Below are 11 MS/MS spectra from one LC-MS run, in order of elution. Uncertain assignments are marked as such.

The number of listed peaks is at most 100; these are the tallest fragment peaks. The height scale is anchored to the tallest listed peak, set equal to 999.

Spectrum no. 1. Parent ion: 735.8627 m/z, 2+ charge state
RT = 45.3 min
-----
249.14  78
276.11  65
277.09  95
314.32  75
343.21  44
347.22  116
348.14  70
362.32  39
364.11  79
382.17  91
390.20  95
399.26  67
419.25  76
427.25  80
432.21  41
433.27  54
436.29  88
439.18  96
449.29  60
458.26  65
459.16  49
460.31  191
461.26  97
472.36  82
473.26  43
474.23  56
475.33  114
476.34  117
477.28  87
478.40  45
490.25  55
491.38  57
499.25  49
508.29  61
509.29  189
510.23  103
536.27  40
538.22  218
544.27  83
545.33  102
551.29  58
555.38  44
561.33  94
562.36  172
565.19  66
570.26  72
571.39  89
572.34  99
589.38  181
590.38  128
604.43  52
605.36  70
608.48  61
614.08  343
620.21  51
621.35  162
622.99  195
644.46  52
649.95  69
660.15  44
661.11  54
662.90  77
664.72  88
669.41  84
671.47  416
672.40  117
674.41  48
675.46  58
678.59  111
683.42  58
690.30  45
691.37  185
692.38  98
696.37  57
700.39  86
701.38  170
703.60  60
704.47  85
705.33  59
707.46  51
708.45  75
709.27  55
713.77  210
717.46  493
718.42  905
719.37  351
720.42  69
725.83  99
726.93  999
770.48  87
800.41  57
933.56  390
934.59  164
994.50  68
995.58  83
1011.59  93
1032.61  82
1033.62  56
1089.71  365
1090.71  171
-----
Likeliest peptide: DEHGVYVTAGPTPK
Estimated confidence: very high, 99%
Protein: Uncharacterized protein (MXAN_6761, Q1CXJ5) | Order taken from the database: T8-K14
Matched peaks: 364.11 is b3-H2O, 382.17 is b3, 439.18 is b4, 538.22 is b5, 614.08 is y12(2+), 671.47 is y7, 672.40 is y7 M+1, 678.59 is y13(2+), 683.42 is b6-H2O, 701.38 is b6, 726.93 is prec-H2O(2+), 770.48 is y8, 800.41 is b7, 933.56 is y9, 934.59 is y9 M+1, 1011.59 is b10-H2O, 1032.61 is y10, 1033.62 is y10 M+1, 1089.71 is y11, 1090.71 is y11 M+1

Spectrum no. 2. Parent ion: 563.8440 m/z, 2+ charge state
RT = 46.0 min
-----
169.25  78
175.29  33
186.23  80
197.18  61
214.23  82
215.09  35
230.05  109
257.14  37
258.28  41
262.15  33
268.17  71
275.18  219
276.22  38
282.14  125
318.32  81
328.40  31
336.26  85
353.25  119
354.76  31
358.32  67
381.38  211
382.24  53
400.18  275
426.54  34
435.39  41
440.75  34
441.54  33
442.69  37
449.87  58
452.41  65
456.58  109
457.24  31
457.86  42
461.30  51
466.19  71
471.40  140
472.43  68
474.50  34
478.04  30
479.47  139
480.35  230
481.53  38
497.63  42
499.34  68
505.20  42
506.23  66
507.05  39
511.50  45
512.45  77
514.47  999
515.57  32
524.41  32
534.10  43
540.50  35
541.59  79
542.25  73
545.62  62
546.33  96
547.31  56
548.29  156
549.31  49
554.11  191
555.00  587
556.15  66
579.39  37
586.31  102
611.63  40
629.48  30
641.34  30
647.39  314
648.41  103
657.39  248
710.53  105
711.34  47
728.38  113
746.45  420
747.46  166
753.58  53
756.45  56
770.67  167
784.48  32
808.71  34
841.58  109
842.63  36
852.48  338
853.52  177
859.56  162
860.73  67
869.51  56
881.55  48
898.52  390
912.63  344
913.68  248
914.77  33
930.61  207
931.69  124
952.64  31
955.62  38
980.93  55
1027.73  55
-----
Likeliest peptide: VPAIVVSADKK
Estimated confidence: very high, 99%
Protein: Electron transfer flavoprotein subunit beta (etfB, Q1CZW6) | Order taken from the database: A8-D9
Matched peaks: 169.25 is a2, 197.18 is b2, 268.17 is b3, 275.18 is y2, 353.25 is a4, 381.38 is b4, 382.24 is b4 M+1, 461.30 is y4, 480.35 is b5, 481.53 is b5 M+1, 514.47 is y10(2+), 548.29 is y5, 549.31 is y5 M+1, 555.00 is prec-H2O(2+), 579.39 is b6, 647.39 is y6, 746.45 is y7, 747.46 is y7 M+1, 841.58 is y8-H2O, 842.63 is y8-H2O M+1, 852.48 is b9, 853.52 is b9 M+1, 859.56 is y8, 860.73 is y8 M+1, 930.61 is y9, 931.69 is y9 M+1, 952.64 is a10, 1027.73 is y10

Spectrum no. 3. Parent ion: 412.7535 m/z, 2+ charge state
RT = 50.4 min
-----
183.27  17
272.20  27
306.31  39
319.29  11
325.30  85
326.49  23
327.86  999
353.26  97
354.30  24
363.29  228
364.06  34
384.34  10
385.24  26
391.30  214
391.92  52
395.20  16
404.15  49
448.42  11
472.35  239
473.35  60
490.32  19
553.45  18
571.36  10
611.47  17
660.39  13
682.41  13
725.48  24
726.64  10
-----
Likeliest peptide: IITGPAPR
Estimated confidence: moderate, 70%
Matched peaks: 272.20 is y2, 325.30 is y3-H2O, 327.86 is b3, 385.24 is b4

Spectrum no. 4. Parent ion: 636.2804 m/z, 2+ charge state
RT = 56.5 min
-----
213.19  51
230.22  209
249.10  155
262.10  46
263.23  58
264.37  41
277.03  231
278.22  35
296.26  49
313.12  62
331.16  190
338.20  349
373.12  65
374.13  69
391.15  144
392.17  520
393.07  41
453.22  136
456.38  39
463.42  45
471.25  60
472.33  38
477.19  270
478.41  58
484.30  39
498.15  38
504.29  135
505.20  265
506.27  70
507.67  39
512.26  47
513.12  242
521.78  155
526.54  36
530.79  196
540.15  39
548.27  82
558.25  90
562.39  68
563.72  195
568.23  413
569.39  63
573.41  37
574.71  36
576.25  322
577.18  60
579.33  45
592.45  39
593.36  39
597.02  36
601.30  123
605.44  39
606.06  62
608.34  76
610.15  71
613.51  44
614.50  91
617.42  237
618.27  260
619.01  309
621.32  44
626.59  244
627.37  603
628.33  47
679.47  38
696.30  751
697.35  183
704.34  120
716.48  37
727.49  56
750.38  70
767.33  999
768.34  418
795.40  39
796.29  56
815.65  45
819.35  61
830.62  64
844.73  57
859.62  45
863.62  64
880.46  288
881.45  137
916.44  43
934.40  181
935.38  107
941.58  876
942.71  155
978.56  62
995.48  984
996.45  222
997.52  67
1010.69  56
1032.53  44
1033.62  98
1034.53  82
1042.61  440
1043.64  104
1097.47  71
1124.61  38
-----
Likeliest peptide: FEDLAQDDYR
Estimated confidence: very high, 99%
Protein: Oxidoreductase, aldo/keto reductase family (MXAN_0303, Q1DFJ0) | Order taken from the database: F1-E2
Matched peaks: 249.10 is a2, 277.03 is b2, 338.20 is y2, 374.13 is b3-H2O, 392.17 is b3, 393.07 is b3 M+1, 453.22 is y3, 477.19 is a4, 505.20 is b4, 506.27 is b4 M+1, 548.27 is a5, 558.25 is b5-H2O, 568.23 is y4, 569.39 is y4 M+1, 576.25 is b5, 577.18 is b5 M+1, 627.37 is prec-H2O(2+), 696.30 is y5, 697.35 is y5 M+1, 704.34 is b6, 750.38 is y6-NH3, 767.33 is y6, 768.34 is y6 M+1, 819.35 is b7, 880.46 is y7, 881.45 is y7 M+1, 916.44 is b8-H2O, 934.40 is b8, 935.38 is b8 M+1, 995.48 is y8, 996.45 is y8 M+1, 1097.47 is b9

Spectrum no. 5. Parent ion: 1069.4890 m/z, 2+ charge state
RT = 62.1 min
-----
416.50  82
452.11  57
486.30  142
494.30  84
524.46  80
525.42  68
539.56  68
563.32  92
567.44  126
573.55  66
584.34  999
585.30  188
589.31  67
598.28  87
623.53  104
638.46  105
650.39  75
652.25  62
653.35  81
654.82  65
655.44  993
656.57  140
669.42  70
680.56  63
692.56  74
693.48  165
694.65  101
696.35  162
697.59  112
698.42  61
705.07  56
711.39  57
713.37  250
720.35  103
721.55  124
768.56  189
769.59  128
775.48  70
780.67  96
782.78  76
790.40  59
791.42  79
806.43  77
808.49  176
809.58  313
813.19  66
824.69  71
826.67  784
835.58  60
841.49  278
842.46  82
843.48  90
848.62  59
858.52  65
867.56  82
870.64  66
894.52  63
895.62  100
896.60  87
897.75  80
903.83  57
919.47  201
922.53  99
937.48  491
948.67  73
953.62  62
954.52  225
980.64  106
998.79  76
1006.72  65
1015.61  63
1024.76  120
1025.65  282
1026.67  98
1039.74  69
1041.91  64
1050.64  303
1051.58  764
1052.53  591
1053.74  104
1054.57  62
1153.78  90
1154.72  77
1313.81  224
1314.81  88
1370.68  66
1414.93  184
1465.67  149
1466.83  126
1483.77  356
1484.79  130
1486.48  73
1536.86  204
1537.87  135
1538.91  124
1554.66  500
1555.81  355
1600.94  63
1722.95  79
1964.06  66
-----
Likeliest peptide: FTEC(cam)DATC(cam)QQEIAPALQR
Estimated confidence: very high, 99%
Protein: Uncharacterized protein (MXAN_0173, Q1DFW7) | Order taken from the database: F1-C4, Q10-E11, P14-A15, L16-Q17
Matched peaks: 416.50 is y3, 567.44 is y5-NH3, 584.34 is y5, 585.30 is y5 M+1, 638.46 is y6-NH3, 653.35 is b5, 655.44 is y6, 656.57 is y6 M+1, 696.35 is a6, 768.56 is y7, 1025.65 is y9, 1026.67 is y9 M+1, 1153.78 is y10, 1154.72 is y10 M+1, 1313.81 is y11, 1314.81 is y11 M+1, 1370.68 is b11, 1414.93 is y12, 1465.67 is b12-H2O, 1466.83 is b12-H2O M+1, 1483.77 is b12, 1484.79 is b12 M+1, 1554.66 is b13, 1555.81 is b13 M+1, 1600.94 is y14, 1722.95 is b15, 1964.06 is b17

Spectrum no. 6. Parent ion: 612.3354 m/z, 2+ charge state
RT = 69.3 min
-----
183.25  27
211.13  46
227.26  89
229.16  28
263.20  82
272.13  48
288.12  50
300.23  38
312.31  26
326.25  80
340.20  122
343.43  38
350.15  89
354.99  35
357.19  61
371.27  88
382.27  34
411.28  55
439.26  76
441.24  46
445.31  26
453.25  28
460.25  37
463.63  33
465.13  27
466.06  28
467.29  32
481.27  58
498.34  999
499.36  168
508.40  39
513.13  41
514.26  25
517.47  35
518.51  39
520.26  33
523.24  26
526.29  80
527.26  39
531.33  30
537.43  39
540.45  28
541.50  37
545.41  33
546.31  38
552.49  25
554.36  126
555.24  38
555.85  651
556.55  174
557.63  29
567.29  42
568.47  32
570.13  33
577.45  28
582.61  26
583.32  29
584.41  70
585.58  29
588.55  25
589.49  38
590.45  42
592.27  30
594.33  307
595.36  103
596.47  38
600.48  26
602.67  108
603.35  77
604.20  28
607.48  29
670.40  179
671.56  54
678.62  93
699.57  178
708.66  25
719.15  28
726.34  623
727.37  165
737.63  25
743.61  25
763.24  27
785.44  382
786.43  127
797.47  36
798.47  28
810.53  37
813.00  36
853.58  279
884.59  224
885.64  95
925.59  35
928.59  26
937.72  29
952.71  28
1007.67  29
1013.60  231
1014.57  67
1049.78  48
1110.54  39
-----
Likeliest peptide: LPEVDGDPLIR
Estimated confidence: very high, 99%
Protein: RNA polymerase sigma-54 factor (rpoN, Q1DDF1) | Order taken from the database: G6-D7, P8-R11
Matched peaks: 183.25 is a2, 211.13 is b2, 340.20 is b3, 411.28 is a4, 439.26 is b4, 498.34 is y4, 499.36 is y4 M+1, 526.29 is a5, 554.36 is b5, 555.24 is b5 M+1, 555.85 is y10(2+), 670.40 is y6, 671.56 is y6 M+1, 726.34 is b7, 727.37 is b7 M+1, 785.44 is y7, 786.43 is y7 M+1, 884.59 is y8, 885.64 is y8 M+1, 1013.60 is y9, 1014.57 is y9 M+1, 1110.54 is y10

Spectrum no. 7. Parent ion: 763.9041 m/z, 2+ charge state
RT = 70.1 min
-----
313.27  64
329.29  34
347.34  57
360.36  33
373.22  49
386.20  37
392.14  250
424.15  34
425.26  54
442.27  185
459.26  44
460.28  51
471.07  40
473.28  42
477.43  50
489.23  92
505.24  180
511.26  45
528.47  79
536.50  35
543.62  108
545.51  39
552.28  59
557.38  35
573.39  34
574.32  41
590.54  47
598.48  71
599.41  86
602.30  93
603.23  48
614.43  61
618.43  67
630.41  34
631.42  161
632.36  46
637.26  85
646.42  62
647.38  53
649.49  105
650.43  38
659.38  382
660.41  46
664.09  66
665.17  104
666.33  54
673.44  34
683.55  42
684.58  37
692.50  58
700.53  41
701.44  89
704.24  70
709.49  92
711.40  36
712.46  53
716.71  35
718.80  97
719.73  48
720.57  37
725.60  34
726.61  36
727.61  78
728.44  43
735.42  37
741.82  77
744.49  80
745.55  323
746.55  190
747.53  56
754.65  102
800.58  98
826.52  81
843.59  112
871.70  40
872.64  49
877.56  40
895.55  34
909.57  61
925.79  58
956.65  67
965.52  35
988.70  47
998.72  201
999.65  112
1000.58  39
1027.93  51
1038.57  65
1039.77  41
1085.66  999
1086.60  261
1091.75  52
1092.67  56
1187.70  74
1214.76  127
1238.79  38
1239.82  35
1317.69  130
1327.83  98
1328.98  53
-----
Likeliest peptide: AQLEPGMVVIEANR
Estimated confidence: very high, 99%
Protein: Peptidase, S1C (Protease Do) subfamily (MXAN_2995, Q1D819) | Order taken from the database: A1-Q2, G6-M7, N13-R14
Matched peaks: 313.27 is b3, 360.36 is y3, 425.26 is b4-NH3, 442.27 is b4, 489.23 is y4, 511.26 is a5, 543.62 is y10(2+), 602.30 is y5, 603.23 is y5 M+1, 701.44 is y6, 709.49 is b7-H2O, 800.58 is y7, 826.52 is b8, 988.70 is y9, 1038.57 is b10, 1085.66 is y10, 1086.60 is y10 M+1, 1214.76 is y11, 1238.79 is b12, 1239.82 is b12 M+1, 1327.83 is y12, 1328.98 is y12 M+1

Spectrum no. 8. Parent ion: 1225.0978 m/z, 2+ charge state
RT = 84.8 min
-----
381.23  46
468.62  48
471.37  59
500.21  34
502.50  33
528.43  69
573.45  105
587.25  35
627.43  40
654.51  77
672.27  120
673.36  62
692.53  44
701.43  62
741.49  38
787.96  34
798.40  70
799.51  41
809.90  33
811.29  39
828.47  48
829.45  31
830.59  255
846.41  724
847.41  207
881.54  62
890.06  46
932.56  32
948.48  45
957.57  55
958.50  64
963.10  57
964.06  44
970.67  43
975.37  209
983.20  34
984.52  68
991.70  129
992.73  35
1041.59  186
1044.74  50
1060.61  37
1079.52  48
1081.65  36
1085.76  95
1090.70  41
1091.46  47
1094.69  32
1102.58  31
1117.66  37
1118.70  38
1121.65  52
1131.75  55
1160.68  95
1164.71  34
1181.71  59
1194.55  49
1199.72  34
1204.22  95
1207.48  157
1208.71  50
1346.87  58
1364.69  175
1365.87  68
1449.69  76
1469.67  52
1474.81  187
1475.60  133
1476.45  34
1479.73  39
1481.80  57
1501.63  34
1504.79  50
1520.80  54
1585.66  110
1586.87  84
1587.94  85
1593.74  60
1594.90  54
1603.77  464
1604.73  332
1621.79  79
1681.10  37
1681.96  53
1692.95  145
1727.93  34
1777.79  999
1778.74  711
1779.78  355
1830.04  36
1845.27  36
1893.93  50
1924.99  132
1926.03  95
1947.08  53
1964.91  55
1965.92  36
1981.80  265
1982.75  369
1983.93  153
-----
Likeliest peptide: GLVVVGFPSNDFGGQEPGSSEEIK
Estimated confidence: very high, 99%
Protein: Glutathione peroxidase (MXAN_2389, Q1D9R4) | Order taken from the database: G1-V3, P8-S9, F12-G13, G14-Q15, P17-G18, S19-K24
Matched peaks: 500.21 is y4-H2O, 587.25 is y5-H2O, 654.51 is b7-H2O, 672.27 is b7, 673.36 is b7 M+1, 692.53 is y6, 741.49 is a8, 846.41 is y8, 847.41 is y8 M+1, 958.50 is y9-NH3, 963.10 is y18(2+), 970.67 is b10, 975.37 is y9, 991.70 is y19(2+), 1085.76 is b11, 1090.70 is y21(2+), 1160.68 is y11, 1364.69 is y13, 1365.87 is y13 M+1, 1474.81 is b15, 1479.73 is y14, 1585.66 is b16-H2O, 1593.74 is y15, 1594.90 is y15 M+1, 1603.77 is b16, 1604.73 is b16 M+1, 1777.79 is y17, 1778.74 is y17 M+1, 1924.99 is y18, 1926.03 is y18 M+1, 1964.91 is y19-NH3, 1965.92 is y19-NH3 M+1, 1981.80 is y19, 1982.75 is y19 M+1

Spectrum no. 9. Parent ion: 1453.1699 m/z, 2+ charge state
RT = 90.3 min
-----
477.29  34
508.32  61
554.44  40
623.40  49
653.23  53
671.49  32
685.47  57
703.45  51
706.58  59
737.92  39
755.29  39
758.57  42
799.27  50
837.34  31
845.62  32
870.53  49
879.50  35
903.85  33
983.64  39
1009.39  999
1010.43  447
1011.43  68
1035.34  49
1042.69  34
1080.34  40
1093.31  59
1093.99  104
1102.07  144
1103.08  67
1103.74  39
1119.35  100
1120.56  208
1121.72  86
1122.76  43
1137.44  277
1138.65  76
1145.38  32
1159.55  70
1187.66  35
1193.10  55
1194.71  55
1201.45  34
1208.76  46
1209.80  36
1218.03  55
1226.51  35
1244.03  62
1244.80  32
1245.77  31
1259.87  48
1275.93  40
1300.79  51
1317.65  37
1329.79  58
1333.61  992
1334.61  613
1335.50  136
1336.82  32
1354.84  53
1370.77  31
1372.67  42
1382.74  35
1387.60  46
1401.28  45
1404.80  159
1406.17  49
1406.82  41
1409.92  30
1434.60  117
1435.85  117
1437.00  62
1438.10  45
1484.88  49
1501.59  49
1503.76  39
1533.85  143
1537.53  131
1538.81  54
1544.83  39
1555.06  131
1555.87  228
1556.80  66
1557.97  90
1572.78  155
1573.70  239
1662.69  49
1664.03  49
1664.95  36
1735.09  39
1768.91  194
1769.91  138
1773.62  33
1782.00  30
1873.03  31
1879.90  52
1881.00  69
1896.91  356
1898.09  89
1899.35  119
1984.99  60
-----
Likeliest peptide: ELLSFLPSNNQEEAPVQPC(cam)EDDAFR
Estimated confidence: high, 90%
Protein: Propionyl-CoA carboxylase beta chain (pccB, Q1DDA0) | Order taken from the database: E1-L6, P7-Q11, P15-V16, P18-E20, D22-R25
Matched peaks: 508.32 is y4, 623.40 is y5, 685.47 is b6-H2O, 703.45 is b6, 983.64 is b9-H2O, 1009.39 is y8, 1010.43 is y8 M+1, 1102.07 is y19(2+), 1137.44 is y9, 1333.61 is y11, 1334.61 is y11 M+1, 1372.67 is b12, 1387.60 is y12-NH3, 1404.80 is y12, 1533.85 is y13, 1544.83 is a14, 1555.87 is b14-NH3, 1556.80 is b14-NH3 M+1, 1572.78 is b14, 1662.69 is y14, 1768.91 is b16, 1769.91 is b16 M+1, 1879.90 is b17-NH3, 1881.00 is b17-NH3 M+1, 1896.91 is b17, 1898.09 is b17 M+1

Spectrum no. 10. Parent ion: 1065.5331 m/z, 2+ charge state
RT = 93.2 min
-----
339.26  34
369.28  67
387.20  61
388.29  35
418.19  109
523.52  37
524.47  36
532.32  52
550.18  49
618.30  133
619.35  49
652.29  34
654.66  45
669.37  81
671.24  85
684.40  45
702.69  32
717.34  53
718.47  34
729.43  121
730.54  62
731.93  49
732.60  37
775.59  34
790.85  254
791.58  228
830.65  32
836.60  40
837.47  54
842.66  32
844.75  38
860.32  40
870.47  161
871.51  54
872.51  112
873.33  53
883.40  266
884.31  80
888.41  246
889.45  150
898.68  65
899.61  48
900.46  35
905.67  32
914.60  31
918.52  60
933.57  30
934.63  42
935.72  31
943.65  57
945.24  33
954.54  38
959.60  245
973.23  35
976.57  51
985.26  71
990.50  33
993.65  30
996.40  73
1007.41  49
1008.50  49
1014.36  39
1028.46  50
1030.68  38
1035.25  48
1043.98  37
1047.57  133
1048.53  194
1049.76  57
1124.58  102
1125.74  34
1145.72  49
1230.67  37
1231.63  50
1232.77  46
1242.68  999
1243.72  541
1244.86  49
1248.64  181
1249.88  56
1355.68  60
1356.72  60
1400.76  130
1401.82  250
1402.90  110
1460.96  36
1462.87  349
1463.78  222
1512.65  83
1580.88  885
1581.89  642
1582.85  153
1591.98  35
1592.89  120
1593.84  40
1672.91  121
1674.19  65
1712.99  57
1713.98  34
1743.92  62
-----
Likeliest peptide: EWAYPQLPAEDIVSLGEGR
Estimated confidence: very high, 99%
Protein: Threonine synthase (thrC, Q1D6W7) | Order taken from the database: E1-A3, P5-Q6, A9-D11, S14-L15, G16-R19
Matched peaks: 369.28 is b3-H2O, 387.20 is b3, 418.19 is y4, 532.32 is b4-H2O, 550.18 is b4, 618.30 is y6, 669.37 is y13-H2O(2+), 717.34 is y7, 790.85 is y15(2+), 830.65 is y8, 870.47 is b7-H2O, 872.51 is y16(2+), 888.41 is b7, 889.45 is b7 M+1, 1145.72 is y11, 1242.68 is y12, 1243.72 is y12 M+1, 1355.68 is y13, 1356.72 is y13 M+1, 1512.65 is b13, 1580.88 is y15, 1581.89 is y15 M+1, 1712.99 is b15, 1713.98 is b15 M+1, 1743.92 is y16

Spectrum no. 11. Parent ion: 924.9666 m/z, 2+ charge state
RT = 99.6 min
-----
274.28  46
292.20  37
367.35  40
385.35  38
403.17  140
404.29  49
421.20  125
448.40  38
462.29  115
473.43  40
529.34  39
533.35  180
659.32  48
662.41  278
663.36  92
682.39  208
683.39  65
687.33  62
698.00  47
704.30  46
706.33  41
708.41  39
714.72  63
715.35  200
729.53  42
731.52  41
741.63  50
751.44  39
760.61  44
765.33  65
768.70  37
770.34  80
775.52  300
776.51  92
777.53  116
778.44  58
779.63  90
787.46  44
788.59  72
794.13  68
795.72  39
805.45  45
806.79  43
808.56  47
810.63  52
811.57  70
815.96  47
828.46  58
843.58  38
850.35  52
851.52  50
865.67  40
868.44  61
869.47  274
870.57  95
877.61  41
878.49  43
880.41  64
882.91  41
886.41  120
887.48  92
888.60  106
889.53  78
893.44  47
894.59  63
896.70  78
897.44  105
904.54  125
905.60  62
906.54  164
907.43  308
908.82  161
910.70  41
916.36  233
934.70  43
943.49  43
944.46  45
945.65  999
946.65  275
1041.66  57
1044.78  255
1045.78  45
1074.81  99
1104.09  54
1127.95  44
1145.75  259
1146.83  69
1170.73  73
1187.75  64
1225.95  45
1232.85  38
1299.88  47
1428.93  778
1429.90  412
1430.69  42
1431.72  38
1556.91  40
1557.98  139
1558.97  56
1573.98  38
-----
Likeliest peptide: QYEPWTVGLLEAWTR
Estimated confidence: very high, 99%
Protein: Lipoprotein (MXAN_6709, Q1CXP7) | Order taken from the database: Q1-Y2, P4-W5, T14-R15
Matched peaks: 274.28 is b2-H2O, 292.20 is b2, 403.17 is b3-H2O, 421.20 is b3, 462.29 is y3, 473.43 is y8(2+), 533.35 is y4, 662.41 is y5, 663.36 is y5 M+1, 687.33 is b5-NH3, 715.35 is y12(2+), 775.52 is y6, 776.51 is y6 M+1, 777.53 is a6, 779.63 is y13(2+), 787.46 is b6-H2O, 805.45 is b6, 888.60 is y7, 904.54 is b7, 905.60 is b7 M+1, 916.36 is prec-H2O(2+), 943.49 is b8-H2O, 944.46 is b8-NH3, 945.65 is y8, 946.65 is y8 M+1, 1044.78 is y9, 1045.78 is y9 M+1, 1145.75 is y10, 1146.83 is y10 M+1, 1170.73 is b10-NH3, 1187.75 is b10, 1428.93 is y12, 1429.90 is y12 M+1, 1556.91 is b13-NH3, 1557.98 is y13, 1558.97 is y13 M+1, 1573.98 is b13

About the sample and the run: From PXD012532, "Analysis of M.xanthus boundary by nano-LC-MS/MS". In terms of species, the sample is from Myxococcus xanthus DK 1622. Sample conditions: strain: DK1622; material: colony cells from interaction zone; medium: CTT agar (1.5%); pairing: wild type with wild type (non-boundary); genotype: wild type. The digestion used trypsin. The mass spectrometer used was LTQ Orbitrap Velos, with CID as the fragmentation method. Fragment masses are of low resolution, good to about 0.5 m/z.